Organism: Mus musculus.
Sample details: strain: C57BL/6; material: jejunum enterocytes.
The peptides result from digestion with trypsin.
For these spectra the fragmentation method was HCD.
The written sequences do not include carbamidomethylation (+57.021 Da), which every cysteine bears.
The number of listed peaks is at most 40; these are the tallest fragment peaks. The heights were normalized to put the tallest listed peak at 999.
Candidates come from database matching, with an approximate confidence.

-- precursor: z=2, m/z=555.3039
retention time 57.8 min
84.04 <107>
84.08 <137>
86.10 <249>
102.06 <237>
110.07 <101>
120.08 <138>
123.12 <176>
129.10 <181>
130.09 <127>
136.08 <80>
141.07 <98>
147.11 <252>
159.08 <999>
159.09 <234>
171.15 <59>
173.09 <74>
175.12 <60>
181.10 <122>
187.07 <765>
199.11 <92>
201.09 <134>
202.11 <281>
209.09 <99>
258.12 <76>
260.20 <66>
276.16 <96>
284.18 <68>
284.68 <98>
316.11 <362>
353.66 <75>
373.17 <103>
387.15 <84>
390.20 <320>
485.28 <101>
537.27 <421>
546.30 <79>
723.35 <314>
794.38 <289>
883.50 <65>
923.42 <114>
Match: EPPEHFILK (70%)
Annotation:
84.04: imm. E-18
84.08: imm. K-17
86.10: imm. L/I
102.06: a1
110.07: imm. H
120.08: imm. F
129.10: y1-18
130.09: y1-17
147.11: y1
199.11: a2
209.09: b2-18
260.20: y2
546.30: prec-18^2+
883.50: y7